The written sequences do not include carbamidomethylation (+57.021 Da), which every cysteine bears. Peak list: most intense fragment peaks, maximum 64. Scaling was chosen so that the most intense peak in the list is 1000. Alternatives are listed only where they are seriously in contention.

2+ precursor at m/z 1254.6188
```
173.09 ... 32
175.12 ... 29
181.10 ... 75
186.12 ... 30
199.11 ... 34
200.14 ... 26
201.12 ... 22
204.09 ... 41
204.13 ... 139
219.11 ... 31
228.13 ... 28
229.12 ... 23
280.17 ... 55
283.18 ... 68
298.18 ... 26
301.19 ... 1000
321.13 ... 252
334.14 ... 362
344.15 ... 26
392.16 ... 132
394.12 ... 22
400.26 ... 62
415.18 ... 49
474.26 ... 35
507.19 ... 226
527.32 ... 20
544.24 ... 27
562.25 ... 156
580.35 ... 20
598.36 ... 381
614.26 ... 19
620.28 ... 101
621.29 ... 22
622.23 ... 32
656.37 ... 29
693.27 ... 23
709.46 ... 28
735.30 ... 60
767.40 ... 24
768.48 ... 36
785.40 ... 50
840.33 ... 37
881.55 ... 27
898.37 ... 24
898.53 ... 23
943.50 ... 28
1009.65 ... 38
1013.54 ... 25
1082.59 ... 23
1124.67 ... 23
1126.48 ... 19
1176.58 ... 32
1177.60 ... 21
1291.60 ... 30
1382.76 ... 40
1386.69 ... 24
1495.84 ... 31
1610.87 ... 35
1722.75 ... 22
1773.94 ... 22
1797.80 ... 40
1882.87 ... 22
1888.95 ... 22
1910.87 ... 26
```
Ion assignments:
y2	204.13
y3	301.19
y4	400.26
y6	598.36
y9	881.55
y10	1009.65
y11	1124.67
y13	1382.76
y14	1495.84
y15	1610.87
y16	1773.94
y17	1888.95
b2	321.13
b3	392.16
b4	507.19
b5	620.28
b6	735.30
b7	898.37
b9	1126.48
b15	1797.80
b16	1910.87
y2-18	186.12
y3-18	283.18
y6-18	580.35
b14-18	1722.75
a16	1882.87
internal PT-18	181.10
internal PT	199.11
internal TV	201.12
internal FA	219.11
internal DL	229.12
internal PTV-18	280.17
internal PTV	298.18
internal FAD	334.14
internal DLD	344.15
internal DYD	394.12
internal ADLD	415.18
Best hit: (ac)-MFADLDYDIEEDKLGIPTVPGK [0.99]
Theoretical neutral mass: 2507.2142 Da | Precursor error: +3.5 ppm | Explained intensity: 80% | Cleavages seen: 16 of 21 | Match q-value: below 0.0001 | Order not shown by the fragments: M1-F2, L14-G15, P17-T18, G21-K22

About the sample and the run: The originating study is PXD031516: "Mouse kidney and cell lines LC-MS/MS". The sample was obtained from Mus musculus. Experimental condition: genotype: wild type. Digestion was done with trypsin. MS2 fragmentation method: HCD.